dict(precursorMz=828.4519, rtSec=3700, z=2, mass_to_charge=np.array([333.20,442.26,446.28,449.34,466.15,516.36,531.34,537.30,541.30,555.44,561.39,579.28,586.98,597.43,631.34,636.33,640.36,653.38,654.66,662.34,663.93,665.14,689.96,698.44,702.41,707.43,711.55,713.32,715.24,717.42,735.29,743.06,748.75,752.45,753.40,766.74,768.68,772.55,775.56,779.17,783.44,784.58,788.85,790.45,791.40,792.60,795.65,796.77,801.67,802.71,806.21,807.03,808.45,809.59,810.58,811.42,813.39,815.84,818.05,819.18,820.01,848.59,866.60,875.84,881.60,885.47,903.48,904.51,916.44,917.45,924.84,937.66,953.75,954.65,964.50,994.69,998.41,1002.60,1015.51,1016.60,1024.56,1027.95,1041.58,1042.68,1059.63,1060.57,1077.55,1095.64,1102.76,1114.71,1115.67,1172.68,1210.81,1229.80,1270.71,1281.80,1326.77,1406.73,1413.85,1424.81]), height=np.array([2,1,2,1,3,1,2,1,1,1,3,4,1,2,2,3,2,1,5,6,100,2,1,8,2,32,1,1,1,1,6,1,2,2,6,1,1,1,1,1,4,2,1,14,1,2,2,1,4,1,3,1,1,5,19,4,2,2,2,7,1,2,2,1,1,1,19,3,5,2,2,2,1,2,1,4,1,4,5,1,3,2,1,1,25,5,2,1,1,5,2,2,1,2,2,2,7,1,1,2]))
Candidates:
#1 ELSPGLGVIQTDLTGR (0.99)
PTMs: none | Elemental formula: C71H122N20O25 | Monoisotopic mass: 1654.8890 Da | Bonds covered: 9 of 15 | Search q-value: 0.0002 | Neutral mass: 1654.889 Da | Residues whose order the peaks leave open: E1-L2, P4-L6, L13-R16
Explained peaks: 446.28 y4, 466.15 b5-H2O, 561.39 y5, 579.28 b6-H2O, 597.43 b6, 636.33 b7-H2O, 662.34 y6, 663.93 y13²⁺, 698.44 y14-H2O²⁺, 707.43 y14²⁺, 753.40 b8, 790.45 y7, 791.40 y7 isotope, 848.59 b9-H2O, 866.60 b9, 903.48 y8, 904.51 y8 isotope, 994.69 b10, 1002.60 y9, 1059.63 y10, 1060.57 y10 isotope, 1077.55 b11-H2O, 1326.77 y13

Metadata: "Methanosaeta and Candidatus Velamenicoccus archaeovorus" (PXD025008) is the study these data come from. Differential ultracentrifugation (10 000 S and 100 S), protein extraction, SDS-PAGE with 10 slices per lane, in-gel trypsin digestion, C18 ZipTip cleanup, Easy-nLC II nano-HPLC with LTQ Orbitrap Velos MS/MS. Experimental condition: run type: fraction series; organism: Methanosaeta and Candidatus Velamenicoccus archaeovorus (enrichment culture); material: cells; medium: methanogenic medium with limonene as carbon source; extract: 10 000 S pellet (10kS cells); fraction: gel slice 01. Cleavage enzyme: trypsin. Fragment spectra were generated by CID and measured on LTQ Orbitrap Velos. Fragments were measured at unit resolution, so match them within 0.5 m/z.